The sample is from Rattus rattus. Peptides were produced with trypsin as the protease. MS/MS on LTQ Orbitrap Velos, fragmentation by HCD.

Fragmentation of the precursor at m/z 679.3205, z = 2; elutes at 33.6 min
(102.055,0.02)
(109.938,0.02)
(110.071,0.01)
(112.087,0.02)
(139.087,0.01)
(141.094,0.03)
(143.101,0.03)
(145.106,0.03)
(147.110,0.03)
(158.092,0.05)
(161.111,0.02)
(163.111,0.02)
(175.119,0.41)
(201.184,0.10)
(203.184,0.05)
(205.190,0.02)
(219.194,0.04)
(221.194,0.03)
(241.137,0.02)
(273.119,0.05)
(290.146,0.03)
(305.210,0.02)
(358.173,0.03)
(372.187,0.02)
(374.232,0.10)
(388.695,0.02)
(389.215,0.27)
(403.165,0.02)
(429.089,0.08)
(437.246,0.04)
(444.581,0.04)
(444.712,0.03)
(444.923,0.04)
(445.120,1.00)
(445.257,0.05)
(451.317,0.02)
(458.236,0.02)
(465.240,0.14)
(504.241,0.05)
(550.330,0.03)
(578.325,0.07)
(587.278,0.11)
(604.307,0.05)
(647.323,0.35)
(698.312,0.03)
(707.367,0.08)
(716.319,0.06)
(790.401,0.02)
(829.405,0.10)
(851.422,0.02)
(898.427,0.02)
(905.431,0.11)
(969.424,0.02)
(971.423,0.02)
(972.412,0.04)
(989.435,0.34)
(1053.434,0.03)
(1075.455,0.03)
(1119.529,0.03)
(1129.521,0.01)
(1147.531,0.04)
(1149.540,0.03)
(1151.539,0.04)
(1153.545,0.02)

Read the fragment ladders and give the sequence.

Precursor m/z 679.3205 at 2+ works out to 1356.626 Da neutral mass.

The y series goes from the C-terminus, and its starting value is water plus a proton (19.018):
y1 175.119: +156.101 = R
y2 290.146: +115.027 = D
y3 389.215: +99.069 = V
y4 504.241: +115.026 = D
MH+ exceeds the last y ion by 853.39, corresponding to a gap, not read here

b series (read from the N-terminus; start 1.007, a proton):
b1 465.240: +464.233 = C(+57.02) with the terminal +304.21
b2 578.325: +113.085 = L/I
b3 707.367: +129.042 = E
b5 969.424: +262.057 = a gap that fits D + M(+15.99) (order open)
Delta (MH+ - H2O - last b): 370.20 = a gap, not read here

The complement of y 504.241 lies 147.03 from b 707.367: M(+15.99)

[iTRAQ8plex]-C[Carbamidomethyl]LEM[Oxidation]DVDR, calculated mass 1356.632 Da, is the peptide that was matched. The steps do not tell L from I, so the letters chosen there are not shown by the ladders.

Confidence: 0.99
Fragment ions:
imm E	102.055
imm R-NH3	112.087
y1-NH3	158.092
y1	175.119
y2-NH3	273.119
y2	290.146
intact tag	305.210
y3-NH3	372.187
y3	389.215
a1	437.246
b1	465.240
y4	504.241
a2	550.330
b2	578.325
y5-CH4SO	587.278
precursor-CH4SO 2+	647.323
b3	707.367
y6-CH4SO	716.319
b4-CH4SO	790.401
y7-CH4SO	829.405
b5-CH4SO	905.431
b5	969.424
b7-CH4SO	1119.529